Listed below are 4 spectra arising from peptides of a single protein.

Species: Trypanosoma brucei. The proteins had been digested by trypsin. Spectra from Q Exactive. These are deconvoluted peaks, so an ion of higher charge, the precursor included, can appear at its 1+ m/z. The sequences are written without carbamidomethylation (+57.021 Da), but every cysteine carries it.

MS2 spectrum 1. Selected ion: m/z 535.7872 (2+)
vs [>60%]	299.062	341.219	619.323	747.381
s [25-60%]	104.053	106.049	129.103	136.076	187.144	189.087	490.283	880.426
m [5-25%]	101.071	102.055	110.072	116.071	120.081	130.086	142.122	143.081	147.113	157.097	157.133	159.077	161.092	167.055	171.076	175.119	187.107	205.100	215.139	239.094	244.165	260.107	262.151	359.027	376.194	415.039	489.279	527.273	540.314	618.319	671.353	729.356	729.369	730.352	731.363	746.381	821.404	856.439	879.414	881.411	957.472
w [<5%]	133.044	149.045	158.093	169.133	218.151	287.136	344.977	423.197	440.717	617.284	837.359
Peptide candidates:
1) ITGQMAGAPPK (prob. 99%)
Peaks accounted for:
imm. Q: 101.071
imm. M: 104.053
y1-H2O+: 129.103
y1-NH3+: 130.086
y1+: 147.113
a2+: 187.144
b2+: 215.139
y2+: 244.165
int(MAG): 260.107
y6-NH3++: 262.151
int(TGQ): 287.136
y3+: 341.219
precursor-NH3++: 527.273
y6+: 540.314
y7+: 671.353
b8+: 730.352
y9+: 856.439
y10+: 957.472

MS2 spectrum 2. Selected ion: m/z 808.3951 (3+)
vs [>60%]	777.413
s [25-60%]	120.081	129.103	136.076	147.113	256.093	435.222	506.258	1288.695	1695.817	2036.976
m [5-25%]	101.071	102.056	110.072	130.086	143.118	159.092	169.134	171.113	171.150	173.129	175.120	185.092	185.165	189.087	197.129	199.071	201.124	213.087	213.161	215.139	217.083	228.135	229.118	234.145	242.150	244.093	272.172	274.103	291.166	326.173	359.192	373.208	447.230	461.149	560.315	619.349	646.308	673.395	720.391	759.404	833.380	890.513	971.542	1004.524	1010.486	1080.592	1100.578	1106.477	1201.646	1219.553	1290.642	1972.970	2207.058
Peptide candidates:
1) DTGIGM(+15.99)TREELAENLGTIAGSGSK (prob. 99%)
Peaks accounted for:
imm. E: 102.056
y1-H2O+: 129.103
y1-NH3+: 130.086
y1+: 147.113
a2+: 189.087
b2-H2O+: 199.071
b2+: 217.083
int(GIG): 228.135
y2+: 234.145
int(IAG): 242.150
b3-H2O+: 256.093
b3+: 274.103
y3+: 291.166
y5+: 435.222
y6+: 506.258
y7+: 619.349
y8+: 720.391
y9-H2O+: 759.404
y9+: 777.413
y11+: 1004.524
y20-NH3++: 1010.486
b10+: 1106.477
b11+: 1219.553
y20+: 2036.976
y22+: 2207.058

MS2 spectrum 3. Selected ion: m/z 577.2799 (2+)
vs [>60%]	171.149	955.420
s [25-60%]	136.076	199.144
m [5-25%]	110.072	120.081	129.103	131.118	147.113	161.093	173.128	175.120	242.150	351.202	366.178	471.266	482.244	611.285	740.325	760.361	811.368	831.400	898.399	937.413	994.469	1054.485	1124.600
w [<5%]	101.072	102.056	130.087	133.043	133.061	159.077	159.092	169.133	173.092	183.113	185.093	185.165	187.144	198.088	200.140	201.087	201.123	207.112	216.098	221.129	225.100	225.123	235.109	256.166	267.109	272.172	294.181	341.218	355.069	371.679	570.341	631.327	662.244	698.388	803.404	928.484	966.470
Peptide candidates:
1) VVGSAEEMGFK (prob. 99%)
Peaks accounted for:
imm. E: 102.056
imm. F: 120.081
y1-H2O+: 129.103
y1-NH3+: 130.087
y1+: 147.113
int(SA): 159.077
a2+: 171.149
int(AE-CO): 173.092
int(GSA-H2O): 198.088
b2+: 199.144
int(AE): 201.087
int(GSA): 216.098
b3+: 256.166
y2+: 294.181
y3+: 351.202
y4+: 482.244
y5+: 611.285
y6+: 740.325
y7+: 811.368
y8+: 898.399
y9-H2O+: 937.413
y9+: 955.420
y10+: 1054.485

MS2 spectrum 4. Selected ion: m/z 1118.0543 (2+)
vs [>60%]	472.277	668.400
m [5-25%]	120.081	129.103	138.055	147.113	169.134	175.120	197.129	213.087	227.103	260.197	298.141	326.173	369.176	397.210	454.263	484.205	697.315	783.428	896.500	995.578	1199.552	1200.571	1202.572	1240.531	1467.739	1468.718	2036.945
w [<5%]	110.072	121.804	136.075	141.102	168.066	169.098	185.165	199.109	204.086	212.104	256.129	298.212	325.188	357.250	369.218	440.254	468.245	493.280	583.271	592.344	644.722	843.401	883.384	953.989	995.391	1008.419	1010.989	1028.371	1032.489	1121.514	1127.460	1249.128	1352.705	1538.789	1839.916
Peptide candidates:
1) VPEAADNADEDIVIDPVPDLK (prob. 99%)
Peaks accounted for:
y1-H2O+: 129.103
y1+: 147.113
a2+: 169.134
b2+: 197.129
int(PE-CO): 199.109
int(DP): 213.087
int(PE): 227.103
y2+: 260.197
int(PEA): 298.141
b3+: 326.173
int(PEAA): 369.176
b4+: 397.210
a5+: 440.254
y4-H2O+: 454.263
b5+: 468.245
y4+: 472.277
int(PEAAD): 484.205
b6+: 583.271
y6+: 668.400
b7+: 697.315
y7+: 783.428
b9+: 883.384
y8+: 896.500
b10-NH3+: 995.391
y9+: 995.578
y19-H2O++: 1010.989
b11+: 1127.460
b12+: 1240.531
y13+: 1467.739
y14+: 1538.789

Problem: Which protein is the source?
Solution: Heat shock protein, mitochondrial, putative (Tb11.02.0250, Q386P5).

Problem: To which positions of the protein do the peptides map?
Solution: VPEAADNADEDIVIDPVPDLK (66-86), VVGSAEEMGFK (110-120), DTGIGMTREELAENLGTIAGSGSK (193-216), ITGQMAGAPPK (667-677).

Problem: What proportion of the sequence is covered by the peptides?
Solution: 9% (67 of 753 residues).